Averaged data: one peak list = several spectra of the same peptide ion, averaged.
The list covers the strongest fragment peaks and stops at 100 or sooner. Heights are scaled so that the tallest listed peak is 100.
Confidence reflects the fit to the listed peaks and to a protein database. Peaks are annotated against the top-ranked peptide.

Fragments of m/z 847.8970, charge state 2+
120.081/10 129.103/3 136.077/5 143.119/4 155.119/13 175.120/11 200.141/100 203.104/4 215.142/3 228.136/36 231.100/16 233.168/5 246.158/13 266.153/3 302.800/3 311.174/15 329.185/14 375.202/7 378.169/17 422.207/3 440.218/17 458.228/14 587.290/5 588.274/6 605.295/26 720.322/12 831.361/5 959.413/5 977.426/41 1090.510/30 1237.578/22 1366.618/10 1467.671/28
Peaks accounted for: y1 (175.120), y2 (246.158), y3 (375.202), y6 (720.322), y8 (977.426), y10 (1237.578), y11 (1366.618), y12 (1467.671), b2 (228.136), b3 (329.185), b4 (458.228), b5 (605.295), b9 (1090.510), y7-17 (831.361), y8-18 (959.413), b3-18 (311.174), b4-18 (440.218), b5-18 (587.290), a2 (200.141), internal TE-28 (203.104), internal IT (215.142), internal TE (231.100), internal TEF (378.169), F immonium (120.081)
Interpretation: (cam)-GITEFIEQDTEEAR
Conf.: 99%
Mods: carbamidomethylation on the N-terminus | Protein match: Methionine synthase (metH, P13009) | Taxon: Escherichia coli

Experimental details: organism=Escherichia coli. For these spectra the fragmentation method was HCD.